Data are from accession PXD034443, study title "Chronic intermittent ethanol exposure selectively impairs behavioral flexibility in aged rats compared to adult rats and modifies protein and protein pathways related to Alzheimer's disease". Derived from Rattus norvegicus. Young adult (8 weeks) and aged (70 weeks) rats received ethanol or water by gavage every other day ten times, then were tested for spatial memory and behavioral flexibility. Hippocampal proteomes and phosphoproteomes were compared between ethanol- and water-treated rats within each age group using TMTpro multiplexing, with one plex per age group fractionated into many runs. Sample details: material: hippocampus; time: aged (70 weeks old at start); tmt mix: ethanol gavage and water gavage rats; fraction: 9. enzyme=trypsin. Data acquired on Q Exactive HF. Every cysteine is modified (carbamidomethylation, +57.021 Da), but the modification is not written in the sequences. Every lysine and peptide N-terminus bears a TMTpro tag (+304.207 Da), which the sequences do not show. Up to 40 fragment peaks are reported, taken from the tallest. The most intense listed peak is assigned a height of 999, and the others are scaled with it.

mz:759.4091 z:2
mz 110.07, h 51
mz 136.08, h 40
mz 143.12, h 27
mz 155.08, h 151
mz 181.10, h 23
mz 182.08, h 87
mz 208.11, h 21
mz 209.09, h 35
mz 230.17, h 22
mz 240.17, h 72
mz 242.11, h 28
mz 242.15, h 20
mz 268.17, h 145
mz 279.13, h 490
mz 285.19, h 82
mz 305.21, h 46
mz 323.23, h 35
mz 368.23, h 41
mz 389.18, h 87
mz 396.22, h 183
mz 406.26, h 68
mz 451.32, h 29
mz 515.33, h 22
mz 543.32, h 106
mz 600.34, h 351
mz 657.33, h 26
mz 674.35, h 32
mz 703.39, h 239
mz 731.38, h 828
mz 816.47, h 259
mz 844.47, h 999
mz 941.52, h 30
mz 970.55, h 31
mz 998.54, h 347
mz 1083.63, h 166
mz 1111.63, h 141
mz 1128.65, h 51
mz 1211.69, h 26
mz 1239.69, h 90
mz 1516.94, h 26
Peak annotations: 182.08 (y(1) +Y) | 279.13 (y(2) +P) | 674.35 (y(6)) | 406.26 (b(1) +T) | 543.32 (b(2) +H) | 600.34 (b(3) +G) | 731.38 (b(4) +M) | 844.47 (b(5) +L) | 941.52 (b(6) +P) | 998.54 (b(7) +G) | 1111.63 (b(8) +L) | 1239.69 (b(9) +Q) | 389.18 (y(3)-H2O) | 657.33 (y(6)-NH3) | 515.33 (a(2)) | 703.39 (a(4)) | 816.47 (a(5)) | 970.55 (a(7)) | 1083.63 (a(8)) | 1211.69 (a(9)) | 155.08 (internal PG) | 242.15 (internal LQ) | 268.17 (internal LPG) | 396.22 (internal PGLQ) | 110.07 (Imm-H) | 136.08 (Imm-Y) | 305.21 (whole tag)
Proposed peptide: THGMLPGLQPY
Estimated probability: 99%
Mods: only the fixed ones
Formula: C63[13C]7H109N15[15N]2O18S
Calculated monoisotopic mass: 1516.8033 Da
Error: +0.2 ppm
Backbone bonds with an ion: 10 of 10
Specificity: one end was not made by the enzyme